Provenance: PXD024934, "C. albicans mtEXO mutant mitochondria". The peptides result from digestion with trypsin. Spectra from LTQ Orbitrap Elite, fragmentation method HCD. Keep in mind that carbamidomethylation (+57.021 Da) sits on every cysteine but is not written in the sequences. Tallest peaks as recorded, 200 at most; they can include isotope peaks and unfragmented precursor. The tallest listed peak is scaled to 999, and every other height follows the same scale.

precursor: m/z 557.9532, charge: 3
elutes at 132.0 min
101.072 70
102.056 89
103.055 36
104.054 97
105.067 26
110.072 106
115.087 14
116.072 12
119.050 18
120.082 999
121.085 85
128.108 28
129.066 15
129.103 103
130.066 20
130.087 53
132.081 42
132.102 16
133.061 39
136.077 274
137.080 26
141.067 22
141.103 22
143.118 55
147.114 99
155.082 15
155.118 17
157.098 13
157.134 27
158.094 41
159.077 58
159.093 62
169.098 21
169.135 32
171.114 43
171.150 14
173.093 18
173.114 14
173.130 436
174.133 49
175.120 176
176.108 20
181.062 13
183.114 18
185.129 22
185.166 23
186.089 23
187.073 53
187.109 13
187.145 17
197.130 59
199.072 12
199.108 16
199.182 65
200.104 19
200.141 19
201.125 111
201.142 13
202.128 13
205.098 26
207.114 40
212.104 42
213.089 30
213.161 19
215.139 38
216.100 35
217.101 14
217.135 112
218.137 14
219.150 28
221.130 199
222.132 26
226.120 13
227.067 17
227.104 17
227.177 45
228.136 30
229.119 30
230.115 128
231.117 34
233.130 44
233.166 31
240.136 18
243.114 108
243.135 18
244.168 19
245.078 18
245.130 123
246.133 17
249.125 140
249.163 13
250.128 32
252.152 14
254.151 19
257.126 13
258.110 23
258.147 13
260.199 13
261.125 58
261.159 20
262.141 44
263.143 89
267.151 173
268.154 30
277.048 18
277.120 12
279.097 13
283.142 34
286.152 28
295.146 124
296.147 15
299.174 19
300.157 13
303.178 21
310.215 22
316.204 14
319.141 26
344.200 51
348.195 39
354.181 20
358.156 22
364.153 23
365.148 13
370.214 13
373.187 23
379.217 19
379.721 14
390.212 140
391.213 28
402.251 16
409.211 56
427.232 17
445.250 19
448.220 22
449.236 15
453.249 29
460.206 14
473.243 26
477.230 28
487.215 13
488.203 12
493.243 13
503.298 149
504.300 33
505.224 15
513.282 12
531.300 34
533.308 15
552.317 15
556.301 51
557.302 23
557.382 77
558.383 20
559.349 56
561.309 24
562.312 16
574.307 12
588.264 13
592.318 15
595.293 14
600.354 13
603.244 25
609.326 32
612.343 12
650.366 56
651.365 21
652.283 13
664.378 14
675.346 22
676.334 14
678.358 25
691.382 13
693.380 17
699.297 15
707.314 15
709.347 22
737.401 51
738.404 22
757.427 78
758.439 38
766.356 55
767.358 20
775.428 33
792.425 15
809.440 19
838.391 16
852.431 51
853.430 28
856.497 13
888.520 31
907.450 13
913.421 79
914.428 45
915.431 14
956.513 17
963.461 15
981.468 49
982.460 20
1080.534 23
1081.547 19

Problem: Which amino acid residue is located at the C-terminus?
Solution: Arginine (R)

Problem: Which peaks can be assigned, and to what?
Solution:
175.120 y1+ +R
303.178 y2+ +Q
390.212 y3+ +S
503.298 y4+ +I
252.152 y4++
650.366 y5+ +F
737.401 y6+ +S
852.431 y7+ +D
981.468 y8+ +E
1080.534 y9+ +V
249.125 b2+ +TF
348.195 b3+ +V
445.250 b4+ +P
592.318 b5+ +F
691.382 b6+ +V
158.094 y1-NH3+
286.152 y2-NH3+
373.187 y3-NH3+
963.461 y8-H2O+
427.232 b4-H2O+
574.307 b5-H2O+
221.130 a2+
344.200 int FVP
473.243 int PFVE
101.072 imm. Q
102.056 imm. E
120.082 imm. F
121.085 imm. F M+1
222.132 a2+ M+1
250.128 b2+ M+1
391.213 y3+ M+1
504.300 y4+ M+1
651.365 y5+ M+1
738.404 y6+ M+1
853.430 y7+ M+1

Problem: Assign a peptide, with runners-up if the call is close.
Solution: TFVPFVEDSFISQR - 99%

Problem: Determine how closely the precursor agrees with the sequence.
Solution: The expected m/z is 557.9508, making the error +4.4 ppm.